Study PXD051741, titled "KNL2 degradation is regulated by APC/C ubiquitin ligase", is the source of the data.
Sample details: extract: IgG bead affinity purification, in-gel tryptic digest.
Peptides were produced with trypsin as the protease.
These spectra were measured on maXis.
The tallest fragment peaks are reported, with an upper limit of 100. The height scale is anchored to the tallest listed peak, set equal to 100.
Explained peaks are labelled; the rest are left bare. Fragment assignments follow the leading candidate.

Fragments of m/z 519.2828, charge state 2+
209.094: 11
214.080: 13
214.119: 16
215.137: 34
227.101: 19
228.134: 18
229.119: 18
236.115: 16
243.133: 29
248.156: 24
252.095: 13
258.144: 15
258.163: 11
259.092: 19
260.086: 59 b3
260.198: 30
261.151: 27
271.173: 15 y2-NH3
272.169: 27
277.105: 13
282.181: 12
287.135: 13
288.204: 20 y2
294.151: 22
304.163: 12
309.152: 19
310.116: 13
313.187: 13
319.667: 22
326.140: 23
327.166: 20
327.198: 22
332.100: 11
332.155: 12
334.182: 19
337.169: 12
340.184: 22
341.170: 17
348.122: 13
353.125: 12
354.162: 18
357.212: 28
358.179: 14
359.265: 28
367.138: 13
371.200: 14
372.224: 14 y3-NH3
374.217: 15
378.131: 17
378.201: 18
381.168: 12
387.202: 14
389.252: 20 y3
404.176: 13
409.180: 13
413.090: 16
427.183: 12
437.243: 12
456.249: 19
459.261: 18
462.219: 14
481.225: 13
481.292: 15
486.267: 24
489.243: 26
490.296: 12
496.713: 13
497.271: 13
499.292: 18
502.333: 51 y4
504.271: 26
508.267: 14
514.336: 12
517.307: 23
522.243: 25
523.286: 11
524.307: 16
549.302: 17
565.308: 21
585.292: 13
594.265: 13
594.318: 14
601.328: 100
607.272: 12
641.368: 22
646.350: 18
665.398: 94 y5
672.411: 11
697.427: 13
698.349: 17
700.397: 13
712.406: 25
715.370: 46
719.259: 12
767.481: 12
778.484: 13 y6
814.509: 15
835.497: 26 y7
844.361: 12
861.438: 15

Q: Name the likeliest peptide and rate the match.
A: SDGIYITLR
Match confidence: almost certain, 99%

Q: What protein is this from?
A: Kinetochore-associated protein KNL-2 homolog (KNL2, F4KCE9), residues 72 to 80 (not unique: other genes encoding it, 4).